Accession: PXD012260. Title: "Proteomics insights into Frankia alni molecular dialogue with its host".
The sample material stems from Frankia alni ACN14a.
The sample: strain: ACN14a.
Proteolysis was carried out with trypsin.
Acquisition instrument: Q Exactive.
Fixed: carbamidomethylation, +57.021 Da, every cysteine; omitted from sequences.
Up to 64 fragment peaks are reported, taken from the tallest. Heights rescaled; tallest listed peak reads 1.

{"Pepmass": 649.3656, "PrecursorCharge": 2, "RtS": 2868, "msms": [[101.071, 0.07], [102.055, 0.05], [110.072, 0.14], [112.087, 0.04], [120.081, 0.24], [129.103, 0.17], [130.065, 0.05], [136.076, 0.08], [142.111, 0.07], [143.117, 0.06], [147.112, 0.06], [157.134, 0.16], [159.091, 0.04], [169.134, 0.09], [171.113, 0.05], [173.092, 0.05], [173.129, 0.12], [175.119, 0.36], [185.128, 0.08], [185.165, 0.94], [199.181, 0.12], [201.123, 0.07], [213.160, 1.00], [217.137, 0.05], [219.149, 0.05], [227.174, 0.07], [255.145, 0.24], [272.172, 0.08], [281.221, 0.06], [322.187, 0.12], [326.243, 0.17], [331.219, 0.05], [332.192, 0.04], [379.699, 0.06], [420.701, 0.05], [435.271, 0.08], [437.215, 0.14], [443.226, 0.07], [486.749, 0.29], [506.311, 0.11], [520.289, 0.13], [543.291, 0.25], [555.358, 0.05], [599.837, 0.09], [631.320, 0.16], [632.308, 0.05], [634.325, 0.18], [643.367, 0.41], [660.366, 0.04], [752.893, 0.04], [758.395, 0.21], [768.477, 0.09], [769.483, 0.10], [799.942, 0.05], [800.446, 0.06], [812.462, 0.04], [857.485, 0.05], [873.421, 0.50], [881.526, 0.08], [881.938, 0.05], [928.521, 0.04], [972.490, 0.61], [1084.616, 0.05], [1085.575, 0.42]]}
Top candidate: VLIVDDHALFR [99%]
Modified residues: none
Molecular formula: C60H96N16O16
Theoretical neutral mass: 1296.7190 Da
Bonds covered: 10 of 10
From protein: Uncharacterized protein (FRAAL1304, Q0RR57)
Location: 23-33
Organism: Frankia alni
Neutral mass: 1296.717 Da
Assigned peaks: y1 at 175.119, y2 at 322.187, y3 at 435.271, y4 at 506.311, y5 at 643.367, y6 at 758.395, y6++ at 379.699, y7 at 873.421, y7++ at 437.215, y8 at 972.490, y8++ at 486.749, y9 at 1085.575, y9++ at 543.291, y10++ at 599.837, b2 at 213.160, b3 at 326.243, a2 at 185.165, AL-CO internal at 157.134, AL internal at 185.128, LI-CO internal at 199.181, LI internal at 227.174, Imm-H at 110.072, Imm-R-NH3 at 112.087, Imm-F at 120.081